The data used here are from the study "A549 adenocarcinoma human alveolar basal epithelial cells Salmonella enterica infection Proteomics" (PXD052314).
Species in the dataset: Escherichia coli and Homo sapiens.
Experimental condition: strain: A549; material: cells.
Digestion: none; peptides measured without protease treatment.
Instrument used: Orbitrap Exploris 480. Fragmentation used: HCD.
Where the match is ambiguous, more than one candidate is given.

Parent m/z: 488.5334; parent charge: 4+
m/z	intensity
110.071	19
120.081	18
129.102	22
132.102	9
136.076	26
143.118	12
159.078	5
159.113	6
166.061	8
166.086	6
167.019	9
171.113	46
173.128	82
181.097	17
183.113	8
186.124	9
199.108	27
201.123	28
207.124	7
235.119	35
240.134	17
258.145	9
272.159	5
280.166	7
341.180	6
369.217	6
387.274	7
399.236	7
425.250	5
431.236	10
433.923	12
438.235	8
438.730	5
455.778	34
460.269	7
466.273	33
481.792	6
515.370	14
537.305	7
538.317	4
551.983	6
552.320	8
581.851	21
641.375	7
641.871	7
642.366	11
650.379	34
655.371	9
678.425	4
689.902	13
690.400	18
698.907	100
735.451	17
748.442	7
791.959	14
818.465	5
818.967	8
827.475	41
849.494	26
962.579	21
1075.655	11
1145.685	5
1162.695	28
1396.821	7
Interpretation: PTVASVPHSIINGYKRVL [99%]
Modified residues: none | Theoretical neutral mass: 1950.1051 Da | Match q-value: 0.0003 | Order not shown by the fragments: P1-T2, R16-V17
Identified fragments:
| m/z | ion |
|---|---|
| 132.102 | y1 |
| 387.274 | y3 |
| 515.370 | y4 |
| 678.425 | y5 |
| 735.451 | y6 |
| 849.494 | y7 |
| 425.250 | y7++ |
| 962.579 | y8 |
| 481.792 | y8++ |
| 1075.655 | y9 |
| 1162.695 | y10 |
| 581.851 | y10++ |
| 650.379 | y11++ |
| 433.923 | y11+++ |
| 698.907 | y12++ |
| 466.273 | y12+++ |
| 748.442 | y13++ |
| 791.959 | y14++ |
| 827.475 | y15++ |
| 551.983 | y15+++ |
| 199.108 | b2 |
| 369.217 | b4 |
| 438.730 | b9++ |
| 641.375 | y11-H2O++ |
| 641.871 | y11-NH3++ |
| 689.902 | y12-H2O++ |
| 690.400 | y12-NH3++ |
| 818.465 | y15-H2O++ |
| 818.967 | y15-NH3++ |
| 181.097 | b2-H2O |
| 280.166 | b3-H2O |
| 438.235 | b5-H2O |
| 537.305 | b6-H2O |
| 171.113 | a2 |
| 159.078 | int. AS |
| 173.128 | int. TV-CO |
| 183.113 | int. TV-H2O |
| 201.123 | int. TV |
| 207.124 | int. PH-CO |
| 235.119 | int. PH |
| 240.134 | int. VAS-H2O |
| 258.145 | int. VAS |
| 272.159 | int. TVA |
| 110.071 | immonium H |
| 136.076 | immonium Y |
| 552.320 | y15+++ isotope |